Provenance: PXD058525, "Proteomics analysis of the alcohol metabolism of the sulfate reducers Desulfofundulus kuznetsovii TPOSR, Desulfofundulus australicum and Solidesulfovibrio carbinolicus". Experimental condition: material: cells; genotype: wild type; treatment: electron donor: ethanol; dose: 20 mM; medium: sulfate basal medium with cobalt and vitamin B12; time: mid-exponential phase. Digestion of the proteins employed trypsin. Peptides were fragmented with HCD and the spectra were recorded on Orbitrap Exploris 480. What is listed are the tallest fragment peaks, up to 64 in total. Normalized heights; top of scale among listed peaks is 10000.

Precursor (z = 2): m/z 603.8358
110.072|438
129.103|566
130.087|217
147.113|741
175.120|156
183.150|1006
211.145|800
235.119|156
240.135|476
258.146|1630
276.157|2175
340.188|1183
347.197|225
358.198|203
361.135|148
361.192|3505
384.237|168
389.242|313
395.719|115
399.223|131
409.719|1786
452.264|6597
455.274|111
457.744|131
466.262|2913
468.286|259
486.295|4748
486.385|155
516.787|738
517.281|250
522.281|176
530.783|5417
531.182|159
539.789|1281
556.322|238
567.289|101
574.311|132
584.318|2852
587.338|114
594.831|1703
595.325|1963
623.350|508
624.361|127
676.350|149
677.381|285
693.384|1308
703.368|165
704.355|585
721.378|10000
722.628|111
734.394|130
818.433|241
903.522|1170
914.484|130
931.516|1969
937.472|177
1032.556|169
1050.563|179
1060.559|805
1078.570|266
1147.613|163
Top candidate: RINAEHPIEK - 99%
Monoisotopic mass: 1205.6517 Da
Intensity explained: 81%
Cleavages seen: 9 of 9
Protein: Ketol-acid reductoisomerase (NADP(+)) (ilvC, A0A4P6I1G9)
Precursor neutral mass: 1205.657 Da
Identified fragments:
imm H 110.07
y1-H2O 129.10
y1-NH3 130.09
y1 147.11
int. PI-CO 183.15
int. PI 211.15
int. HP 235.12
y2-H2O 258.15
y2 276.16
int. PIE 340.19
b6^2 361.19
b3 384.24
y3 389.24
b7^2 409.72
b4 455.27
b8-NH3^2 457.74
b8^2 466.26
y4-H2O 468.29
y4 486.30
b9^2 530.78
a5 556.32
b5-NH3 567.29
b5 584.32
parent-H2O^2 594.83
parent-NH3^2 595.33
y5 623.35
a6 693.38
b6-H2O 703.37
b6-NH3 704.36
b6 721.38
b7 818.43
a8 903.52
b8-NH3 914.48
b8 931.52
y8 937.47
y9-H2O 1032.56
y9 1050.56
b9 1060.56